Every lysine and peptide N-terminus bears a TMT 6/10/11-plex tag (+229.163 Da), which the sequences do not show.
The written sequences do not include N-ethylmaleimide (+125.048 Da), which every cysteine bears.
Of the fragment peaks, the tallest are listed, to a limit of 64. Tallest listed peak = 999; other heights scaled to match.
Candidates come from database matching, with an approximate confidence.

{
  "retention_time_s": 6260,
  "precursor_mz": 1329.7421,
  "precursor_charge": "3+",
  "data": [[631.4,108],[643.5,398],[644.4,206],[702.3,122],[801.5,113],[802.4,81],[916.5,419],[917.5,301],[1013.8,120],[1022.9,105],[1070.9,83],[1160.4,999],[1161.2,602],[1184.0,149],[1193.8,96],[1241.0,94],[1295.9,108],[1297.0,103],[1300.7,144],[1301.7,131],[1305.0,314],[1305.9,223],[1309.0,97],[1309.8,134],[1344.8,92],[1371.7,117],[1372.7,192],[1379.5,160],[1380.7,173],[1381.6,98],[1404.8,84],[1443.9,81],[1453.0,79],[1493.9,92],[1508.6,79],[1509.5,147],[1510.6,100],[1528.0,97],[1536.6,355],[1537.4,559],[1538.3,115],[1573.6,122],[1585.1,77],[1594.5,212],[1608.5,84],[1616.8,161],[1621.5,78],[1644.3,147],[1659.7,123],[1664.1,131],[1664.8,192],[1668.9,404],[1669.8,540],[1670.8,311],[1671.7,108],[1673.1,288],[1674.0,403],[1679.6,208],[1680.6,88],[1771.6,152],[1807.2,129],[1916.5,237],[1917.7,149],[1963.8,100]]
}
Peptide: STNVAVDSGGFDELGGLLKPTVASQNQSLPVAK - probable, 90%
Modifications: only the fixed ones; Elemental formula: C167[13C]12H295N42[15N]3O56; Error: +2.8 ppm; Backbone bonds with an ion: 13 of 32; Protein: Phosphatidylinositol-binding clathrin assembly protein (Picalm, Q7M6Y3); Precursor neutral mass: 3986.204 Da
Annotated peaks: y4 = 643.5, y10 = 1300.7, y11 +A = 1371.7, y14 +PTV = 1668.9, y15++ +K = 1013.8, y19++ = 1184.0, y21++ +EL = 1305.0, y26++ = 1536.6, b4 = 631.4, b5 +A = 702.3, b6 +V = 801.5, b7 +D = 916.5, b13 = 1508.6, b14 +L = 1621.5, b19++ = 1160.4, b22++ +PTV = 1309.0, b28++ = 1616.8, b29++ +L = 1673.1, y12-H2O = 1453.0, y21-H2O++ = 1295.9, y29-H2O++ = 1669.8, b29-H2O++ = 1664.1, y4 13C = 644.4, b7 13C = 917.5, y10 13C = 1301.7

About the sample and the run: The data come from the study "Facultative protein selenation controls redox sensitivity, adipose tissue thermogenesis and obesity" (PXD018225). Sample species: Mus musculus. Protein digestion was performed with trypsin. The mass spectrometer used was LTQ Orbitrap Velos, with CID as the fragmentation method. Expect fragment mass errors of up to 0.5 m/z.